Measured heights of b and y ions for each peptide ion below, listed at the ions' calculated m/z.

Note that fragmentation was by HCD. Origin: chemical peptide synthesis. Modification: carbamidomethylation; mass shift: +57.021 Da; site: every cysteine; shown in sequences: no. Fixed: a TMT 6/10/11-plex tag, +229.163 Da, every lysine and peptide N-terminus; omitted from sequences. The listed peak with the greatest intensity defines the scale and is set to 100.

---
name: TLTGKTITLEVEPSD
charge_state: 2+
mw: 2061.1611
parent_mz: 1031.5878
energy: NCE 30
mz_values: [221.077,318.130,331.218,444.302,447.172,545.350,587.384,637.908,694.450,758.971,808.505,873.027,921.553,959.629,965.069,1060.677,1173.761,1274.808,1387.892,1516.935,1616.004,1745.046]
intensity_values: [11,43,5,4,4,2,9,15,16,64,46,100,4,2,3,2,4,2,3,5,3,5]
annotation: ["y2","y3","b1","b2","y4","b3","b7++","b8++","b9++","b10++","b11++","b12++","b13++","b5","b14++","b6","b7","b8","b9","b10","b11","b12"]

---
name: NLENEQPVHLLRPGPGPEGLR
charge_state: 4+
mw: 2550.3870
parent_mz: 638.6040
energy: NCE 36
mz_values: [175.119,288.203,344.213,345.224,440.238,457.297,466.937,474.267,499.960,518.288,532.311,571.320,574.830,586.340,618.011,631.372,645.836,699.902,700.383,702.378,749.436,758.920,782.416,797.962,829.425,861.992,879.468,957.484,1153.605]
intensity_values: [26,11,8,8,3,23,22,2,2,4,10,4,21,44,5,33,4,68,71,5,24,5,5,100,42,9,36,31,6]
annotation: ["y1","y2","b1","y3","y9++","b2","y13+++","y4","y14+++","y10++","y15+++","y5","y11++","b3","y17+++","y12++","b9++","y13++","b4","b10++","y14++","b11++","y8","y15++","b5","y16++","y9","b6","b8"]

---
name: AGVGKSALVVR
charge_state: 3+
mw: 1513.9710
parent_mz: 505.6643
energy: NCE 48
mz_values: [175.119,274.187,301.207,358.229,373.256,436.292,457.297,479.808,486.340,501.337,514.319,515.326,529.848,557.377,571.869,607.893,621.403,644.409,1058.688]
intensity_values: [100,10,17,28,6,17,17,52,7,59,8,77,3,9,20,9,3,12,4]
annotation: ["y1","y2","b1","b2","y3","b5++","b3","b6++","y4","y7++","b4","b7++","y8++","y5","b8++","y10++","b9++","y6","y8"]

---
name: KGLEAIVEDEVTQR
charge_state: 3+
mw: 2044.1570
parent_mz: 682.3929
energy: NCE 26
mz_values: [175.119,294.218,303.178,322.728,379.270,404.225,443.792,479.310,488.241,503.294,535.852,585.387,632.336,649.908,707.421,747.363,757.534,771.943,821.477,872.001,876.406,936.030,957.613,975.474,1070.697,1088.558,1159.595,1288.638]
intensity_values: [15,3,3,3,17,8,49,45,2,17,88,59,50,35,100,21,2,52,27,9,31,12,4,35,3,9,16,7]
annotation: ["y1","b1++","y2","b2++","b3++","y3","b4++","b5++","y8++","y4","b6++","b7++","y5","b8++","b9++","y6","b3","b10++","b11++","b12++","y7","b13++","b5","y8","b6","y9","y10","y11"]